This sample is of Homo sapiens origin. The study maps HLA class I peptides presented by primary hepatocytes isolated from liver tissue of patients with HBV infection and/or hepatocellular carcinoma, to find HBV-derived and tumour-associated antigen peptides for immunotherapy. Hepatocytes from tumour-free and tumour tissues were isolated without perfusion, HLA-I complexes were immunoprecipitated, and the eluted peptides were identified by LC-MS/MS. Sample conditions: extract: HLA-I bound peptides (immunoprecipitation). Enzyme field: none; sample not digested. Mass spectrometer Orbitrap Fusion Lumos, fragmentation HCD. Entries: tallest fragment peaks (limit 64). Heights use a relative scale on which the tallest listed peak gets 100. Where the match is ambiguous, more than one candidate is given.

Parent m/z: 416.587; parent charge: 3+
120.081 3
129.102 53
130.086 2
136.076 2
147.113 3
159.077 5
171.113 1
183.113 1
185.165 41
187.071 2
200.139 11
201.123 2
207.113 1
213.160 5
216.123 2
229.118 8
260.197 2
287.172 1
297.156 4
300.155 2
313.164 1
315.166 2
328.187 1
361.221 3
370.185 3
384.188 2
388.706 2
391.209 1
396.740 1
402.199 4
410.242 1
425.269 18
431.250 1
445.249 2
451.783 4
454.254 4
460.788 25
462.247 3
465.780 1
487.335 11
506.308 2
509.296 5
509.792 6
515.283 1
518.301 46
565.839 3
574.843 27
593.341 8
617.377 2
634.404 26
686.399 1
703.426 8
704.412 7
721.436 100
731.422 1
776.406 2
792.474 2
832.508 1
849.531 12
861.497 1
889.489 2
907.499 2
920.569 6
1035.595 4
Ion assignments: {"147.113": "y1", "260.197": "y2", "487.335": "y4", "634.404": "y5", "721.436": "y6", "361.221": "y6^2", "849.531": "y7", "425.269": "y7^2", "920.569": "y8", "460.788": "y8^2", "1035.595": "y9", "518.301": "y9^2", "574.843": "y10^2", "213.160": "b2", "328.187": "b3", "129.102": "y1-H2O", "130.086": "y1-NH3", "200.139": "y3-NH3^2", "617.377": "y5-NH3", "703.426": "y6-H2O", "704.412": "y6-NH3", "832.508": "y7-NH3", "451.783": "y8-H2O^2", "509.296": "y9-H2O^2", "509.792": "y9-NH3^2", "565.839": "y10-H2O^2", "185.165": "a2", "159.077": "int. DA-CO", "187.071": "int. DA", "201.123": "int. ID-CO", "229.118": "int. ID", "287.172": "int. AKS", "300.155": "int. IDA", "315.166": "int. DAK", "402.199": "int. DAKS", "462.247": "int. SFAR", "120.081": "immonium F"}
Match: VIDAKSFARIK, confident
Calculated mass: 1246.7398 Da
Cleavages seen: 9 of 10
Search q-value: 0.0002
Source protein: Delta-1-pyrroline-5-carboxylate dehydrogenase, mitochondrial (ALDH4A1, P30038)
Location: 391-401
Species: Homo sapiens